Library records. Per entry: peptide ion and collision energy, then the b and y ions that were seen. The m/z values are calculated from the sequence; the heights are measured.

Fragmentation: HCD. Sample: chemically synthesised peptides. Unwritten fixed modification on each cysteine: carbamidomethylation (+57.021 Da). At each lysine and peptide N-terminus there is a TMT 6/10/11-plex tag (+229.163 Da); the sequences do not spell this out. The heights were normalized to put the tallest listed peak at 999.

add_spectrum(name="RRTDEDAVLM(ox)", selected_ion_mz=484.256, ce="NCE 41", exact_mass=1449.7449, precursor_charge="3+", masses=[1073.554,586.815,537.281,501.762,444.248,379.727,279.137,271.690,166.053], heights=[10,60,190,999,70,230,60,30,440], annotation=["b7","b8^2","b7^2","b6^2","b5^2","b4^2","y2","b2^2","y1"])

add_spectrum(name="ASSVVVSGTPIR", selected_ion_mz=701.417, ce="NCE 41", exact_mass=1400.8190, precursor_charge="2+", masses=[1101.626,1017.578,1014.594,927.562,916.530,859.509,828.494,772.477,729.425,673.408,630.357,574.340,543.325,486.303,475.271,388.239,385.256,301.207,288.203,175.119], heights=[290,150,150,120,160,150,200,400,170,999,140,929,100,60,549,260,290,360,20,739], annotation=["y11","b9","y10","y9","b8","b7","y8","b6","y7","b5","y6","b4","y5","y4","b3","b2","y3","b1","y2","y1"])

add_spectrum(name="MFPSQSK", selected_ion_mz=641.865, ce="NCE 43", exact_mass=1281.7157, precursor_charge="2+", masses=[922.520,775.451,678.398,591.366,508.279,463.308,376.276,361.211], heights=[200,619,180,150,340,240,370,999], annotation=["y6","y5","y4","y3","b2","y2","y1","b1"])

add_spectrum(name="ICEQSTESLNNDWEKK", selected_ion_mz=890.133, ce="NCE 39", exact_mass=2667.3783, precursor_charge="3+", masses=[1164.540,1083.558,1077.508,1048.656,955.007,948.466,911.491,862.576,860.967,847.418,796.446,760.386,752.930,733.534,696.388,639.366,632.328,582.345,524.831,503.285,431.792,376.276,367.270,343.254], heights=[120,30,200,160,40,140,30,130,40,220,110,380,50,220,140,100,420,60,999,370,120,559,270,589], annotation=["b8","y14^2","b7","y4","y12^2","b6","y11^2","y3","y10^2","b5","y9^2","b4","y8^2","y2","y7^2","y6^2","b3","y5^2","y4^2","b2","y3^2","y1","y2^2","b1"])

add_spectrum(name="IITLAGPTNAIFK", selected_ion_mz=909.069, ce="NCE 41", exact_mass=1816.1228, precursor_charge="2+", masses=[1474.883,1361.799,1260.751,1181.709,1147.667,1110.672,1076.630,1019.609,996.629,922.556,821.508,798.529,741.507,707.465,670.470,636.428,557.386,523.344,456.338,376.276,343.254], heights=[10,20,20,30,60,30,100,70,20,20,60,170,260,100,320,170,699,529,549,410,999], annotation=["y12","y11","y10","b10","y9","b9","y8","y7","b8","y6","y5","b6","b5","y4","b4","y3","b3","y2","b2","y1","b1"])

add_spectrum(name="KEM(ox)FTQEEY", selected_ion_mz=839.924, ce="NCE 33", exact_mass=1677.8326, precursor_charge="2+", masses=[1239.681,1111.622,1010.575,863.506,749.387,716.471,684.865,669.273,620.344,587.428,568.225,556.315,505.791,440.166,311.124,182.081], heights=[59,59,59,39,881,176,999,20,627,196,39,313,157,39,39,294], annotation=["b6","b5","b4","b3","b8^2","b2","b7^2","y5","b6^2","b1","y4","b5^2","b4^2","y3","y2","y1"])

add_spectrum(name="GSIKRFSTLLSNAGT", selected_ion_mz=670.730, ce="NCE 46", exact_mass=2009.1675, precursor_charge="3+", masses=[882.033,825.011,781.495,724.953,668.411,617.887,500.837,487.308,422.786,374.224,287.192,177.087,120.066], heights=[322,220,390,711,762,119,119,186,237,237,85,372,999], annotation=["b12^2","b11^2","b10^2","b9^2","b8^2","b7^2","b5^2","b3","b4^2","b2","b1","y2","y1"])